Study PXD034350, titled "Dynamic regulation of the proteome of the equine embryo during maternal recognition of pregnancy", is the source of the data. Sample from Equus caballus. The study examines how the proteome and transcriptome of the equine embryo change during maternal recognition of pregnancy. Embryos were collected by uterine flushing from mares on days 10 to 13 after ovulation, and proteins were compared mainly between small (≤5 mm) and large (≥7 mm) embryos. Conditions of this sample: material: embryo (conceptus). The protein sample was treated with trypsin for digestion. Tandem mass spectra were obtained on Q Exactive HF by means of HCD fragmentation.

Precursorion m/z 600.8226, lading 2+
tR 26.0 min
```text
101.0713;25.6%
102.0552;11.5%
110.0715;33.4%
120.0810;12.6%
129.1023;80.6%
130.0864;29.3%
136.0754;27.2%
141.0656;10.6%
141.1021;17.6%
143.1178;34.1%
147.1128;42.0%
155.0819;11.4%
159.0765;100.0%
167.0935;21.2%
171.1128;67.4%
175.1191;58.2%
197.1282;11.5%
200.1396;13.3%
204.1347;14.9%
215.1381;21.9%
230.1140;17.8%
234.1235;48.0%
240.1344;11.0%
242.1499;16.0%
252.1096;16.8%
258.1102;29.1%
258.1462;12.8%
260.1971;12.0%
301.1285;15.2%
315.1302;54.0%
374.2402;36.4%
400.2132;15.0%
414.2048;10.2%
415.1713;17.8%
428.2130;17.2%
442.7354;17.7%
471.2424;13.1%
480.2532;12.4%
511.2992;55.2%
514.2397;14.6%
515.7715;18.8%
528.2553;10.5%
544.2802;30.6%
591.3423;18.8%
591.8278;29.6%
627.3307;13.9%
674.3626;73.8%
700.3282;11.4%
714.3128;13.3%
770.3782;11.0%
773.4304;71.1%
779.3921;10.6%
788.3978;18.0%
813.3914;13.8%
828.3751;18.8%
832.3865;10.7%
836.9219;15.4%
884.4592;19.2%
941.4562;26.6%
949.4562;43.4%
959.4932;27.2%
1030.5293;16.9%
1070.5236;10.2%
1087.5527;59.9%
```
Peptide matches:
  IGAE[Carbamidomethyl]VYHNLK	fairly confident, 90%
Modified residues: carbamidomethylation on E4
Elemental formula: C54H85N15O16
Calculated mass: 1199.6299 Da
Bond coverage: 9 of 9
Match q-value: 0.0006
Precursor neutral mass: 1199.631 Da
Residues whose order the peaks leave open: none
Matched peaks: immonium H = 110.0715, y1-H2O = 129.1023, y1-NH3 = 130.0864, immonium Y = 136.0754, a2 = 143.1178, y1 = 147.1128, b2 = 171.1128, internal AE[Carbamidomethyl]-CO = 230.1140, b3 = 242.1499, internal HN = 252.1096, internal AE[Carbamidomethyl] = 258.1102, y2 = 260.1971, internal YH = 301.1285, internal GAE[Carbamidomethyl] = 315.1302, y3 = 374.2402, b7^2 = 414.2048, internal YHN = 415.1713, b4 = 428.2130, y7-H2O^2 = 471.2424, y7^2 = 480.2532, y4 = 511.2992, internal VYHN = 514.2397, y8^2 = 515.7715, internal YHNL = 528.2553, y9^2 = 544.2802, y5 = 674.3626, y6 = 773.4304, b8 = 941.4562, y7 = 959.4932, y8 = 1030.5293, y9-NH3 = 1070.5236, y9 = 1087.5527